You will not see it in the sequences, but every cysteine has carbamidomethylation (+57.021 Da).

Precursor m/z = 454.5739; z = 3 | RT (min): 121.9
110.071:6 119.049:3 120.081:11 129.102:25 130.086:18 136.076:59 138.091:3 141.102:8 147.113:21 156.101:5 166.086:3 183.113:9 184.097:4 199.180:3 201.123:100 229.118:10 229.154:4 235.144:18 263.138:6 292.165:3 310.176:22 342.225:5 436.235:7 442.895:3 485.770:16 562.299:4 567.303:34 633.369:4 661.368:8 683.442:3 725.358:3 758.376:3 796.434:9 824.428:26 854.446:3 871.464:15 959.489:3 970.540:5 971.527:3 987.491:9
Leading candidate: DLYVLRYEYK, 99%
Modified residues: none | Molecular formula: C65H96N14O18 | Calculated mass: 1360.7027 Da | Mass error: -2.1 ppm | Matched intensity: 74% | Backbone bonds with an ion: 6 of 9 | Species: Homo sapiens | Neutral mass: 1360.700 Da
What each peak is: {"147.113": "y1+", "310.176": "y2+", "758.376": "y5+", "871.464": "y6+", "436.235": "y6++", "970.540": "y7+", "485.770": "y7++", "567.303": "y8++", "229.118": "b2+", "129.102": "y1-H2O+", "130.086": "y1-NH3+", "292.165": "y2-H2O+", "854.446": "y6-NH3+", "201.123": "a2+", "235.144": "internal YV-CO", "263.138": "internal YV", "562.299": "internal LRYE", "136.076": "Imm-Y"}

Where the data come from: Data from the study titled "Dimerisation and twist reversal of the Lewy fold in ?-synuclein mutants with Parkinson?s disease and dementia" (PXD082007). The sample material stems from Homo sapiens. The sample: material: brain; extract: sarkosyl-insoluble fraction; method: label-free LC-MS/MS, Q Exactive Plus. Proteolytic enzyme: trypsin. Fragmentation = HCD.